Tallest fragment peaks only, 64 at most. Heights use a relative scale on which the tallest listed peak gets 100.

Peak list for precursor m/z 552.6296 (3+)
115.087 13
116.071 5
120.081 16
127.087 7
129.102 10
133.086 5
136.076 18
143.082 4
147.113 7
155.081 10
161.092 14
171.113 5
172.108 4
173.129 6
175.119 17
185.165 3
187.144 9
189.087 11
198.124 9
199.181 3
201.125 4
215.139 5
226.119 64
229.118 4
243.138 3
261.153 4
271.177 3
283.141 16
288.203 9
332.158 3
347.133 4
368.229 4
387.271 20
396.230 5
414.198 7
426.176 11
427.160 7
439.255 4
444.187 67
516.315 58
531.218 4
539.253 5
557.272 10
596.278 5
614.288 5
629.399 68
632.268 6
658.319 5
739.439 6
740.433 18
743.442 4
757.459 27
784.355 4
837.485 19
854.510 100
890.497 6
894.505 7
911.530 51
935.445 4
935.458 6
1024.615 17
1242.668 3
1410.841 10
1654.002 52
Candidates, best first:
#1 TSPQW[+31.9898]LGPQIEVIR: 90%
Modifications: dioxidation on W5 | Formula: C74H118N20O23 | Monoisotopic mass: 1654.8679 Da | Mass error: -0.5 ppm | Explained intensity: 73% | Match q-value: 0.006 | Precursor neutral mass: 1654.867 Da | Residues the ladder does not order: T1-S2, P3-Q4
Identified fragments:
| m/z | ion |
|---|---|
| 854.510 | y_7 |
| 629.399 | y_5 |
| 444.187 | PQW[+31.9898] internal |
| 226.119 | PQ internal |
| 516.315 | y_4 |
| 911.530 | y_8 |
| 757.459 | y_6 |
| 387.271 | y_3 |
| 837.485 | y_7-NH3 |
| 740.433 | y_6-NH3 |
| 1024.615 | y_9 |
| 175.119 | y_1 |
| 283.141 | GPQ internal |
| 161.092 | a_2 |
| 189.087 | b_2 |
| 557.272 | PQW[+31.9898]L internal |
| 155.081 | GP internal |
| 288.203 | y_2 |
| 198.124 | PQ-CO internal |
| 127.087 | GP-CO internal |
| 414.198 | b_4 |
| 894.505 | y_8-NH3 |
| 739.439 | y_6-H2O |
| 632.268 | b_5 |
| 171.113 | LG internal |
| 347.133 | QW[+31.9898] internal |
| 201.125 | EV-CO internal |
| 784.355 | b_7-H2O |
| 531.218 | SPQW[+31.9898] internal |
| 229.118 | EV internal |
| 332.158 | W[+31.9898]L internal |
| 271.177 | y_2-NH3 |

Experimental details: The sample was sourced from Arabidopsis thaliana. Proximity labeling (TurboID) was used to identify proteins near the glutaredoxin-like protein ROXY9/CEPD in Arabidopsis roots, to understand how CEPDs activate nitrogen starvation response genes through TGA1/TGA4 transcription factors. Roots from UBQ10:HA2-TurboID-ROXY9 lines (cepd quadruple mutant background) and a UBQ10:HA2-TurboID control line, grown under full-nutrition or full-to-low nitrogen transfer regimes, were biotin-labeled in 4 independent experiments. Conditions of this sample: strain: Col-0; material: root; treatment: biotin 150 µM, 1 h; extract: streptavidin pull-down of biotinylated proteins. Proteins were cut into peptides with trypsin. The instrument was Q Exactive HF. These are deconvoluted peaks, so an ion of higher charge, the precursor included, can appear at its 1+ m/z.